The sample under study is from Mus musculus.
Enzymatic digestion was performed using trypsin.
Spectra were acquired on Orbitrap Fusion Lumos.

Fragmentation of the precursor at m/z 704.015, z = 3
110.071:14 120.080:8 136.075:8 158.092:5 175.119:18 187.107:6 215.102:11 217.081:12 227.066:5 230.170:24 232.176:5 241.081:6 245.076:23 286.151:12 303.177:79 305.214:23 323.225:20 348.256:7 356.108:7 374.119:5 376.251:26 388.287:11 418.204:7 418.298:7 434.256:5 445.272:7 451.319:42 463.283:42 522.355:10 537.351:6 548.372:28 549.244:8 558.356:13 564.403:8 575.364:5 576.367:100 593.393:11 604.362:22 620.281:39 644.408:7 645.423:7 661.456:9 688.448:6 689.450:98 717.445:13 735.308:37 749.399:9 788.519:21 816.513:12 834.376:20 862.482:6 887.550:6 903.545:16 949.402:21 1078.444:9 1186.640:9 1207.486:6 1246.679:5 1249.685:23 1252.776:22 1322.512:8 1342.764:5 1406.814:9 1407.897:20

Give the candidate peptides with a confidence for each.
(+304.21)-ASLLVDEEDVDAMDQR
Estimated confidence: 99%

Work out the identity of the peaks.
158.092 is y1-17, 175.119 is y1, 187.107 is internal VD-28, 215.102 is internal VD, 217.081 is internal DE-28, 227.066 is internal DE-18, 245.076 is internal DE, 286.151 is y2-17, 303.177 is y2, 305.214 is tag ion, 348.256 is a1, 356.108 is internal DEE-18, 374.119 is internal DEE, 376.251 is b1, 418.204 is y3, 445.272 is b2-18, 463.283 is b2, 548.372 is a3, 549.244 is y4, 558.356 is b3-18, 576.367 is b3, 620.281 is y5, 661.456 is a4, 689.450 is b4, 735.308 is y6, 788.519 is b5, 834.376 is y7, 903.545 is b6, 949.402 is y8, 1078.444 is y9, 1207.486 is y10, 1322.512 is y11
Looks chimeric with: (+304.21)-ALDLVAAK(+304.21), 2+, precursor 704.95. Ions: 451.319 is y1, 522.355 is y2, 593.393 is y3, 604.362 is b3, 717.445 is b4, 816.513 is b5, 887.550 is b6